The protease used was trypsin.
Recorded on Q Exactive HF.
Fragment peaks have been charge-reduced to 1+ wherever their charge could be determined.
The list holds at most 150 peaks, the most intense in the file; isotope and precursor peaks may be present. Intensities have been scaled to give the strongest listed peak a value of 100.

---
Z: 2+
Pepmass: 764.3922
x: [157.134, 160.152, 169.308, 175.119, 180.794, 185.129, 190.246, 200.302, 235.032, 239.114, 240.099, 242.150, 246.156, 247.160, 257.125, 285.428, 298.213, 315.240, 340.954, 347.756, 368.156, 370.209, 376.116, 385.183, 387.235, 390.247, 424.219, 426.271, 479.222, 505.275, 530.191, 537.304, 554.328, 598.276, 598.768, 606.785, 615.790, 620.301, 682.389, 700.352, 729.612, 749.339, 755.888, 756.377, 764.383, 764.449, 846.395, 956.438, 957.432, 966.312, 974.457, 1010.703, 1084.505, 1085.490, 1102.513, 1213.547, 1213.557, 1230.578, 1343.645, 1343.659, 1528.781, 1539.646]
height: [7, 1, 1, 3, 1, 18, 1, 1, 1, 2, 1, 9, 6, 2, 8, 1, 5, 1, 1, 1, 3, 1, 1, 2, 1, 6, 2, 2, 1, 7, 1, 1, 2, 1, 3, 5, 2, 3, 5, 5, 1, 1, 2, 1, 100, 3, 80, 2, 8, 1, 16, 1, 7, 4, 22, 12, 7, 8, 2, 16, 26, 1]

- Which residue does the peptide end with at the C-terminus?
  It is arginine (R).

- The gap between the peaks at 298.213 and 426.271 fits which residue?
  Taking the difference yields 128.058, in agreement with glutamine (Q), residue mass 128.059.

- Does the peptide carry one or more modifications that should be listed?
  No reportable modification.

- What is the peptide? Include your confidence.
  1. ALLQQQPEDDSKR (99%)

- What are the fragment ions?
  y_1+ = 175.12, y_3+ = 390.25, y_4+ = 505.28, y_5+ = 620.30, y_6+ = 749.34, y_7+ = 846.40, y_8+ = 974.46, y_9+ = 1102.51, y_10+ = 1230.58, y_10++ = 615.79, y_11+ = 1343.66, b_2+ = 185.13, b_3+ = 298.21, b_4+ = 426.27, b_5+ = 554.33, b_6+ = 682.39, y_8-H2O+ = 956.44, y_8-NH3+ = 957.43, y_8-NH3++ = 479.22, y_9-H2O+ = 1084.51, y_9-NH3+ = 1085.49, y_10-NH3+ = 1213.55, y_10-H2O++ = 606.79, b_5-NH3+ = 537.30, a_2+ = 157.13, internal LQ = 242.15, internal QQ = 257.13, internal LQQ = 370.21, internal QQQ = 385.18

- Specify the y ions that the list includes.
  y1, y3, y4, y5, y6, y7, y8, y9, y10 and y11.

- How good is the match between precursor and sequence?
  The calculated m/z equals 764.3917; accordingly, the error equals +0.6 ppm.

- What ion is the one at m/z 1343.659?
  m/z 1343.659 corresponds to y_11+, i.e. the last 11 residues (LQQQPEDDSKR), charge 1+.

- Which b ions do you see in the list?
  b2, b3, b4, b5 and b6.